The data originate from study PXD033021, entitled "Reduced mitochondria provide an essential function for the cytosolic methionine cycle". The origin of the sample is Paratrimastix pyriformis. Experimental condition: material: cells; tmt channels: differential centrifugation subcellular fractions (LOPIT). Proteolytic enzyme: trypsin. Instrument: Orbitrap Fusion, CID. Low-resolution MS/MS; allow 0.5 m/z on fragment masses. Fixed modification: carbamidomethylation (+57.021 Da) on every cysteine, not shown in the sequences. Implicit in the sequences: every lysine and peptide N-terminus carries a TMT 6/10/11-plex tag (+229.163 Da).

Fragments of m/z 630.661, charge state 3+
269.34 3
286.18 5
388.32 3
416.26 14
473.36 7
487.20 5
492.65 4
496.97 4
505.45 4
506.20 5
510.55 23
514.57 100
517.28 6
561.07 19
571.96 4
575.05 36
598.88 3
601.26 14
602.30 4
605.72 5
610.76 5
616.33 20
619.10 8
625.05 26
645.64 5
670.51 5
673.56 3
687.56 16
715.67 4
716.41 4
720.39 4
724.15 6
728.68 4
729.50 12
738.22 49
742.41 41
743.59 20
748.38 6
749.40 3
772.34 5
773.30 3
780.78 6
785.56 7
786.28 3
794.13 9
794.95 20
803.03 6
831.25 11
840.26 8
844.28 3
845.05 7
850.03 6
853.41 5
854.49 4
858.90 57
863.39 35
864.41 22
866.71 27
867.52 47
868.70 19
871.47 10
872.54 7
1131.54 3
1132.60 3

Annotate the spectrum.
514.57 y8^2 | 858.90 b13^2 | 738.22 y12^2 or b11^2 | 742.41 y6 | 575.05 b8^2 | 863.39 b6 | 625.05 prec-H2O^3 | 510.55 b7^2 | 864.41 b6 M+1 | 743.59 y6 M+1 | 687.56 b10^2 | 601.26 b4 | 416.26 y3 or b2 | 871.47 y7 | 872.54 y7 M+1 | 517.28 y4 | 748.38 b5 | 853.41 y7-H2O | 487.20 b3 | 286.18 y2-NH3 | 602.30 b4 M+1 | 571.96 y9^2 | 854.49 y7-H2O M+1 | 720.39 a5 | 749.40 b5 M+1 | 388.32 a2 | 1131.54 b8-NH3

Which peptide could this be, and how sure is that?
GEANFDREPQTLQR [0.99]